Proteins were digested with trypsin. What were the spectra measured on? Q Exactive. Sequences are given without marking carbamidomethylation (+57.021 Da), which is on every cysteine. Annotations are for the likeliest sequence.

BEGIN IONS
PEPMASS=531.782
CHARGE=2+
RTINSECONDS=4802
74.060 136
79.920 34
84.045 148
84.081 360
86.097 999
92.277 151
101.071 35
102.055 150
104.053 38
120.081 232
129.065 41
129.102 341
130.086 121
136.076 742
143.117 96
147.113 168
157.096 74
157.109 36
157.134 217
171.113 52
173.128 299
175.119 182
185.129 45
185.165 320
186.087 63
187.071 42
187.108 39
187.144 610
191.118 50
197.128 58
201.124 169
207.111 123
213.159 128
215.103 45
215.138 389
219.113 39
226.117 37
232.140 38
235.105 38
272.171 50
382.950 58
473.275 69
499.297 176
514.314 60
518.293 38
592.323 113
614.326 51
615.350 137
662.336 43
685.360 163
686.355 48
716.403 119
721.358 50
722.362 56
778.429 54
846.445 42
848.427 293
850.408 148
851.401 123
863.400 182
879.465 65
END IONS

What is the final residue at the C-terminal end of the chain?
R, that is, arginine.

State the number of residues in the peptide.
It has 10 residues.

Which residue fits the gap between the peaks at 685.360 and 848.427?
The residue matching the gap of 163.067 is tyrosine (Y), residue mass 163.063.

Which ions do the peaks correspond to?
- y1 +R, 175.119
- y2 +P, 272.171
- y5 +GGI, 499.297
- y6 +D, 614.326
- y7 +A, 685.360
- y8 +Y, 848.427
- b2 +TL, 215.138
- y1-H2O, 157.109
- b2-H2O, 197.128
- a1, 74.060
- a2, 187.144
- internal GI-CO, 143.117
- internal GI, 171.113
- internal AD, 187.071
- internal YA-CO, 207.111
- internal YA, 235.105
- immonium L/I, 86.097
- immonium Y, 136.076

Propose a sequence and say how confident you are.
TLYADGGIPR [0.99]

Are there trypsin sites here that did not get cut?
No missed cleavages.